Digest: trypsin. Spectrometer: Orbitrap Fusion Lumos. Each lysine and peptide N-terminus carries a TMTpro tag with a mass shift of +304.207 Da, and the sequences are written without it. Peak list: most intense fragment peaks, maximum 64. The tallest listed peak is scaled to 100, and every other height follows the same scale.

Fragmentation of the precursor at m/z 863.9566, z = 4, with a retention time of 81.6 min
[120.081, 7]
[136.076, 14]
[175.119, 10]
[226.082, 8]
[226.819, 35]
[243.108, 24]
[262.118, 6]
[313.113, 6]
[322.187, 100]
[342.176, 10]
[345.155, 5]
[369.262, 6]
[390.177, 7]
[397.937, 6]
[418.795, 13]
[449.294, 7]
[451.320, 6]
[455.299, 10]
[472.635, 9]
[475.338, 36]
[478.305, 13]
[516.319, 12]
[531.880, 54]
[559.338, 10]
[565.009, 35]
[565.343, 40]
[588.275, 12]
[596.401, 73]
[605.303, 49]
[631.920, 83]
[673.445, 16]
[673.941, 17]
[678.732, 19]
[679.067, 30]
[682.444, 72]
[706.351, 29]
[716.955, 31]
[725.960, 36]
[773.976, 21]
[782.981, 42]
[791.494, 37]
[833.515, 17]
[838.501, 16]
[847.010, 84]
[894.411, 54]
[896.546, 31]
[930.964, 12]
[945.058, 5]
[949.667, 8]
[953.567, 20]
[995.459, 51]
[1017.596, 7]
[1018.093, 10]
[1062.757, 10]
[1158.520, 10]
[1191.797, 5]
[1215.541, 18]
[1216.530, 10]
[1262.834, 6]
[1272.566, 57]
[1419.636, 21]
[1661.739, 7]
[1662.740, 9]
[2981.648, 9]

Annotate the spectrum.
{"120.081": "Imm-F", "136.076": "Imm-Y", "175.119": "y1", "243.108": "int NQ", "262.118": "int FGG", "322.187": "y2", "342.176": "int NQV", "369.262": "b1^2", "390.177": "int NQF", "418.795": "b2^2", "475.338": "b3^2", "531.880": "b4^2", "588.275": "y5-NH3", "596.401": "b5^2", "605.303": "y5", "631.920": "b6^2", "673.445": "b7-H2O^2", "673.941": "b7-H2O^2 iso1", "682.444": "b7^2", "706.351": "y6", "716.955": "b8-H2O^2", "725.960": "b8^2", "773.976": "b9-H2O^2", "782.981": "b9^2", "838.501": "b10-NH3^2", "847.010": "b10^2", "894.411": "y8", "896.546": "b11^2", "945.058": "b12-NH3^2", "949.667": "b3", "953.567": "b12^2", "995.459": "y9", "1017.596": "b13^2", "1018.093": "b13^2 iso1", "1062.757": "b4", "1158.520": "y10", "1191.797": "b5", "1215.541": "y11", "1262.834": "b6", "1272.566": "y12", "1419.636": "y13", "1661.739": "y15", "1662.740": "y15 iso1"}

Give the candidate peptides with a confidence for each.
KVLIEATSNQVNQFGGYTGMTPADFR [firm]

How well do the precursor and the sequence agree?
The theoretical value, m/z 863.9587, yields a relative error of -2.4 ppm.

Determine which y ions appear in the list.
y1, y2, y5, y6, y8, y9, y10, y11, y12, y13 and y15.